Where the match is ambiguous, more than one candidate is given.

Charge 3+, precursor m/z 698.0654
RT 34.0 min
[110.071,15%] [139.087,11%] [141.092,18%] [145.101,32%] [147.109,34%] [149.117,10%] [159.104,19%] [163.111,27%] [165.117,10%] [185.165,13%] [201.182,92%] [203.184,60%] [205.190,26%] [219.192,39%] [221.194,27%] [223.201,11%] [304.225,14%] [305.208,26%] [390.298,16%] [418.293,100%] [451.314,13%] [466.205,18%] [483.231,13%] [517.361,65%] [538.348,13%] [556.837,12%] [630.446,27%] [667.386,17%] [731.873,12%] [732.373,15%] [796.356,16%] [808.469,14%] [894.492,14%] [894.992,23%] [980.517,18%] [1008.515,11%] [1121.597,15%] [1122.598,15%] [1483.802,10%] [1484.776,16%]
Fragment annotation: 451.314 is y1; 538.348 is y2; 667.386 is y3; 980.517 is y6; 731.873 is y10++; 418.293 is b1; 517.361 is b2; 630.446 is b3; 556.837 is b7++; 390.298 is a1; 483.231 is internal PNRD; 305.208 is whole tag; 732.373 is y10++ iso1
ID: (+304.21)-LVIPNRDPTDESK(+304.21)
Conf.: 0.99
Modifications: an iTRAQ 8-plex tag on the N-terminus and an iTRAQ 8-plex tag on K13
Calculated mass: 2091.1785 Da
Mass error: -2.0 ppm
Explained intensity: 36%
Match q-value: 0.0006
Observed mass: 2091.174 Da
Residues whose order the peaks leave open: P4-D7, P8-D10

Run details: The sample derives from Capra hircus. The sample: strain: Anhui white goat; material: ovary; itraq mix: prepubertal and pubertal ovaries. Proteolysis: trypsin. The data come from Q Exactive HF.